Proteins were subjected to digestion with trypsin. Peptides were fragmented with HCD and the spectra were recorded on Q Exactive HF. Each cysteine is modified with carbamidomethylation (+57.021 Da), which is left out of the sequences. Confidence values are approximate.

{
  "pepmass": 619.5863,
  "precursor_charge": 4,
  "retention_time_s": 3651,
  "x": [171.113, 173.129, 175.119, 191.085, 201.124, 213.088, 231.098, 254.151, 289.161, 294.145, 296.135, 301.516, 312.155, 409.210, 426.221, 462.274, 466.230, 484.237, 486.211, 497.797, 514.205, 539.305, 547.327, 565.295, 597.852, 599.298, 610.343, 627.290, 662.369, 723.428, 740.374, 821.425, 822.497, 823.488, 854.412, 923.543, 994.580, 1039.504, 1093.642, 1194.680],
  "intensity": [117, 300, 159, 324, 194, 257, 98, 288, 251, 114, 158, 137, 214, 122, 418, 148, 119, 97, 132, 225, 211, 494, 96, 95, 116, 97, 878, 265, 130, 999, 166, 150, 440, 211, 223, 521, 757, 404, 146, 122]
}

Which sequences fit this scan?
SMTGHLLGGAGGIETVATVLALHNR
Confidence: 0.99
Runners-up: none close

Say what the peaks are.
171.113 → internal-LG
173.129 → internal-TV-28
175.119 → y1
191.085 → a2
201.124 → internal-TV
213.088 → internal-ET-18
231.098 → internal-ET
289.161 → y2
296.135 → internal-TGH
426.221 → y3
462.274 → y8(2+)
486.211 → a5
497.797 → y9(2+)
514.205 → b5
539.305 → y4
547.327 → y10(2+)
597.852 → y11(2+)
599.298 → a6
610.343 → y5
627.290 → b6
662.369 → y12(2+)
723.428 → y6
740.374 → b7
822.497 → y7
854.412 → b9
923.543 → y8
994.580 → y9
1039.504 → b12
1093.642 → y10
1194.680 → y11

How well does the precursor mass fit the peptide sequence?
theoretical_mz=619.5839; error=+3.9 ppm.

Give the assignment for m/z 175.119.
Ion: y1. m/z: 175.119. Corresponds to the last residue (R), charge 1+.

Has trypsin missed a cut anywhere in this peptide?
Zero missed sites.